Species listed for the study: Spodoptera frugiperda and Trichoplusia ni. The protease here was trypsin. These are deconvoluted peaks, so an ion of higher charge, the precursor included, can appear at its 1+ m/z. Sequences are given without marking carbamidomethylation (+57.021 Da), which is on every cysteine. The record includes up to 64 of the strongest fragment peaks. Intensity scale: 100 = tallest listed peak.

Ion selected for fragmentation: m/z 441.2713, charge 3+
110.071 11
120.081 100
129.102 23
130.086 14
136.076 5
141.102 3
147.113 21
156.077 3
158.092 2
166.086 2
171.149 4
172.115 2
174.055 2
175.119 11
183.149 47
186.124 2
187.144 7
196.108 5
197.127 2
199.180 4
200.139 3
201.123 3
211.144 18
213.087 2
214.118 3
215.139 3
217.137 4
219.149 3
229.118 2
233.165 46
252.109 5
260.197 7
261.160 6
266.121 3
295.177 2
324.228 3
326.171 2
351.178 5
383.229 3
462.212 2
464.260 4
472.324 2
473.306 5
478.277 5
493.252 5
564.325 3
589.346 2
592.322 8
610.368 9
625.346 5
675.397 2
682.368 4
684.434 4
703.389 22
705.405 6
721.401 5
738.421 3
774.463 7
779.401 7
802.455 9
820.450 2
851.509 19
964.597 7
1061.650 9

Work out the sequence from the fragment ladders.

The precursor appears at m/z 441.2713 with charge 3+; its neutral mass is 1320.792 Da.

Stepping through the y ions from the C-terminus, beginning from water plus a proton (19.018):
y1 147.113: +128.095 = K
y2 260.197: +113.084 = L/I
y4 473.306: +213.109 = possibly G + R, or N + V
y5 610.368: +137.062 = H
y6 738.421: +128.053 = Q
y7 851.509: +113.088 = L/I
y8 964.597: +113.088 = L/I
y9 1061.650: +97.053 = P
Taking the last y ion from MH+ leaves 260.15 = possibly F + L/I

That gives (260.15 Da)PLLQH(213.109 Da)LK; these steps do not settle the rest. Read L as L or I.

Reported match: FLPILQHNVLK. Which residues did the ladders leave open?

Gap 260.15 -> FL (260.152)
Gap 213.109 -> NV (213.111)
The peptide's calculated mass is 1320.792 Da.

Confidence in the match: secure, 99%
Assignments:
- 110.07: immonium H
- 120.08: immonium F
- 129.10: y1-H2O
- 130.09: y1-NH3
- 147.11: y1
- 183.15: internal LP-CO
- 186.12: internal NV-CO
- 211.14: internal LP
- 214.12: internal NV
- 233.17: a2
- 252.11: internal HN
- 260.20: y2
- 261.16: b2
- 324.23: internal LPI
- 351.18: internal HNV
- 464.26: internal HNVL
- 473.31: y4
- 493.25: internal LQHN
- 589.35: internal PILQH
- 610.37: y5
- 703.39: internal PILQHN
- 721.40: y6-NH3
- 738.42: y6
- 851.51: y7
- 964.60: y8
- 1061.65: y9